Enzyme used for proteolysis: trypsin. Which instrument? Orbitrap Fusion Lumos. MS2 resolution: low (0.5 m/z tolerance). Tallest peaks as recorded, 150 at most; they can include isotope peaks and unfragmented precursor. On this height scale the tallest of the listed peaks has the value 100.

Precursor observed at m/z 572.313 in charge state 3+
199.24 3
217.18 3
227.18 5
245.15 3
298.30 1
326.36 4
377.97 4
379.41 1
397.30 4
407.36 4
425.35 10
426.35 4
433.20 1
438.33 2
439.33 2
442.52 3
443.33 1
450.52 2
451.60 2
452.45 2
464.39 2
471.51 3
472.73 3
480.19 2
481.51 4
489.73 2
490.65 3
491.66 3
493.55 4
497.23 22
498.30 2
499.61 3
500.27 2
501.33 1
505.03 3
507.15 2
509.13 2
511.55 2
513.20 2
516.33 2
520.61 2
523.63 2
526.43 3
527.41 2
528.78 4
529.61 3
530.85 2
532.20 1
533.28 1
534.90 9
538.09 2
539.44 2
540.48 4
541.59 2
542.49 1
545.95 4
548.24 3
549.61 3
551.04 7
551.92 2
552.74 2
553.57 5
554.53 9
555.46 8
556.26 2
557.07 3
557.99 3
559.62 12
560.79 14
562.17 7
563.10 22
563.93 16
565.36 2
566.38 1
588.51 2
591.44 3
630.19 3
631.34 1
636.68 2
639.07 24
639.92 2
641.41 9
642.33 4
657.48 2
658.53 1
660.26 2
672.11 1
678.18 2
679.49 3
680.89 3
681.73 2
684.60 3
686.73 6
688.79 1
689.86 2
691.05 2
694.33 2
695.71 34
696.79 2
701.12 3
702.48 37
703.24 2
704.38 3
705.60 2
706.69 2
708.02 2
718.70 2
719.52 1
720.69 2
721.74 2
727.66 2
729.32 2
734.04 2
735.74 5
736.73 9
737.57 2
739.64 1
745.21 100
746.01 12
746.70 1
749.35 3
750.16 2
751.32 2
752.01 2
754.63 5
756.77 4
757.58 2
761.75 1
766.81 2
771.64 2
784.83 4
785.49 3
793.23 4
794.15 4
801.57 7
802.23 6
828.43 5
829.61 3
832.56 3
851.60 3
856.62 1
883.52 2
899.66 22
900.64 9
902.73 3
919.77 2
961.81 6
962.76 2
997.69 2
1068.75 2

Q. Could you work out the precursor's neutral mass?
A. The expression (m/z − 1.00728) × 3 evaluates to 1713.917 Da.

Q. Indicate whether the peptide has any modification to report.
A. No, nothing to report.

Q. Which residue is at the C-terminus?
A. That is lysine (K).

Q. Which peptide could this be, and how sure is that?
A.
- LLVLHAANELDNHGAK [99%]

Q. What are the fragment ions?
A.
326.36,b3
497.23,y14+++
534.90,y10++ or y15+++
639.07,y12++
641.41,y6
642.33,y6 iso1
695.71,y13++
718.70,b7
719.52,b7 iso1
745.21,y14++
754.63,y7
883.52,y8
961.81,b9
962.76,b9 iso1

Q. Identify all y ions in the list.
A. y6, y7, y8, y12, y13 and y14.

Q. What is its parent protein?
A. Acyl-CoA dehydrogenase family member 11 (SELMODRAFT_444204, D8S7U7), residues 723 to 738 (shared; other genes: 1).